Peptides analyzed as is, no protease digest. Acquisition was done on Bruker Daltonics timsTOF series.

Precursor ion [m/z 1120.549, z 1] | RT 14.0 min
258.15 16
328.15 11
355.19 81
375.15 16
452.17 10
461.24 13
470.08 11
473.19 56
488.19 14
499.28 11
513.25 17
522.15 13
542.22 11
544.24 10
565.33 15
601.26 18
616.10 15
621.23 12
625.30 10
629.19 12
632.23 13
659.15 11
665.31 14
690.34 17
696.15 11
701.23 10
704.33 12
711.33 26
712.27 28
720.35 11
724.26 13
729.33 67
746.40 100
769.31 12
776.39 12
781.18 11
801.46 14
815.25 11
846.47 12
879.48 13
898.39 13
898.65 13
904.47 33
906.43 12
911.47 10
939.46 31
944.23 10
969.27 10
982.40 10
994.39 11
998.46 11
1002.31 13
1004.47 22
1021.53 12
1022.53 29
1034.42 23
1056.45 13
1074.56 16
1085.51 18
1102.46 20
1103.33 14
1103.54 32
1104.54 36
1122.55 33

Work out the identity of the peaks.
m/z 746.40: y(6)
m/z 904.47: y(8)
m/z 375.15: b(4)
m/z 729.33: b(7)
m/z 939.46: b(9)
m/z 711.33: b(7)-H2O
m/z 911.47: a(9)
m/z 1103.54: prec-NH3
m/z 328.15: internal-TPE
m/z 355.19: internal-PEK
m/z 565.33: internal-PEKPL
m/z 1104.54: prec-NH3 M+1

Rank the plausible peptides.
SEGTPEKPLY [firm]

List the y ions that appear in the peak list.
y6 and y8.